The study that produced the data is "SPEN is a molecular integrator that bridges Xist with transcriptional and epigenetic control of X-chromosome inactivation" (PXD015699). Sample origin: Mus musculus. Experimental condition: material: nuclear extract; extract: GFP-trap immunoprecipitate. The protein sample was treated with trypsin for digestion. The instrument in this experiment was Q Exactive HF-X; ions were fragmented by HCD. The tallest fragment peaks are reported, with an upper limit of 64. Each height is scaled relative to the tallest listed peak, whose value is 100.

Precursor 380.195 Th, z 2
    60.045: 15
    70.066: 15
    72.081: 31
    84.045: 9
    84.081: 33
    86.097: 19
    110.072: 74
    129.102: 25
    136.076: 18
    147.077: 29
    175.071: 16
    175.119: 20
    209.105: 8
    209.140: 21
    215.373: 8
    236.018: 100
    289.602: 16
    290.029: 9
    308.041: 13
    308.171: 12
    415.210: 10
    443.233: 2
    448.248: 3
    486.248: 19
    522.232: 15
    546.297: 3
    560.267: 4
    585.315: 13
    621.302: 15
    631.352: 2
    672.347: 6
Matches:
#1 SSVAHMK	99%
Chemical formula: C31H54N10O10S
Theoretical neutral mass: 758.3745 Da
Intensity explained: 48%
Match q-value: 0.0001
Order not fixed by the main ion series: H5-K7
Identified fragments: a1 at 60.045, imm V at 72.081, imm K-NH3 at 84.081, imm H at 110.072, y1-H2O at 129.102, a2 at 147.077, b2 at 175.071, internal VAH at 308.171, y3 at 415.210, y4 at 486.248, y5 at 585.315, y6 at 672.347